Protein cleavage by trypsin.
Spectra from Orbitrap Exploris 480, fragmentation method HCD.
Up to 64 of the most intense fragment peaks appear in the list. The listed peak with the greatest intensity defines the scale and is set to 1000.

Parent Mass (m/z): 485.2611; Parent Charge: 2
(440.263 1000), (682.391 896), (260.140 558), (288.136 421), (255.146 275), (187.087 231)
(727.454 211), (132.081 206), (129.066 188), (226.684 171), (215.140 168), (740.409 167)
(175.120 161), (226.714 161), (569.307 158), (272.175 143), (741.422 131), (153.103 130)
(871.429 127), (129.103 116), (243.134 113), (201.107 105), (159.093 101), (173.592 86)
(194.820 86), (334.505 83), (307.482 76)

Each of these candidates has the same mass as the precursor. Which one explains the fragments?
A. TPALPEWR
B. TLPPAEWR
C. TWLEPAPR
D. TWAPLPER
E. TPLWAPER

Answer C: TWLEPAPR. Looking at matched b and y ions, we get 1 for A, 2 for B, 6 for C, 4 for D and 2 for E.

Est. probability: 99%
Peak annotations: [(175.120, "y1"), (272.175, "y2"), (440.263, "y4"), (569.307, "y5"), (682.391, "y6"), (288.136, "b2"), (255.146, "y2-NH3"), (260.140, "a2"), (215.140, "internal LE-CO"), (243.134, "internal LE"), (159.093, "Imm-W")]